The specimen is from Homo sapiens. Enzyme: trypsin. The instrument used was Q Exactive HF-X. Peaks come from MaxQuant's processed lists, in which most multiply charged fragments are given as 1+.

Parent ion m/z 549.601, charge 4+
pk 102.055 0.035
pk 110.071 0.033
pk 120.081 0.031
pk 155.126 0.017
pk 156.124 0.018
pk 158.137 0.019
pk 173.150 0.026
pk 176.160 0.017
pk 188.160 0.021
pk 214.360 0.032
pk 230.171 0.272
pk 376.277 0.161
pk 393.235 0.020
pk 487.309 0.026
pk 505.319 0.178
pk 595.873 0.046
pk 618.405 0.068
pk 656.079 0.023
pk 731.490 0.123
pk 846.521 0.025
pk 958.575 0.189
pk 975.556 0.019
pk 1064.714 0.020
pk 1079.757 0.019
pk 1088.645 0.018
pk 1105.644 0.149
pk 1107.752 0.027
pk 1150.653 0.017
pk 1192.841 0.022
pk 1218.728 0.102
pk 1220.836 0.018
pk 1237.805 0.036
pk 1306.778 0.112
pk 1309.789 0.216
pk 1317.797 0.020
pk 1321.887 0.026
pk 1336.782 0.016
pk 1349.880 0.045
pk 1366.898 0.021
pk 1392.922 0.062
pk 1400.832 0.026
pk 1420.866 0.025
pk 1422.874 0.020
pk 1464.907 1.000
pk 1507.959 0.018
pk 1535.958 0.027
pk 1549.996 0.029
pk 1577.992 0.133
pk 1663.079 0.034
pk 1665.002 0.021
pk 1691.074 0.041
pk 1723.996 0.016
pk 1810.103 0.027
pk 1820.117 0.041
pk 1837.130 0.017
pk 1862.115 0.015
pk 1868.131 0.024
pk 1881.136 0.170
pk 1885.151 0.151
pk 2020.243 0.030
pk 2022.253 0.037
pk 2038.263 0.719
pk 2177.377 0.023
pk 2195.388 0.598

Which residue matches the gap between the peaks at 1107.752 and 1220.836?
Observed difference: 113.084. Matching residue: leucine or isoleucine (L/I). Residue mass: 113.084.

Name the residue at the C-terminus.
Lysine, K.

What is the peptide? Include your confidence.
* [TMT6plex]-YK[TMT6plex]K[TMT6plex]LEDLLEK[TMT6plex] (99%)

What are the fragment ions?
Imm-E (102.055), cleaved tag (230.171), y1 (376.277), b1 (393.235), y2-H2O (487.309), y2 (505.319), y3 (618.405), y4 (731.490), y5 (846.521), y6 (975.556), a3 (1079.757), y7 (1088.645), b3 (1107.752), a4 (1192.841), b4 (1220.836), a5 (1321.887), b5 (1349.880), b6 (1464.907), a7 (1549.996), b7 (1577.992), a8 (1663.079), b8 (1691.074), b9 (1820.117), prec (2195.388)

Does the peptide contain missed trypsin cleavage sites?
2 missed: after K2 and K3.

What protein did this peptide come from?
Negative elongation factor B (NELFB, Q8WX92), residues 90 to 99.

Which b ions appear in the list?
b1, b3, b4, b5, b6, b7, b8 and b9.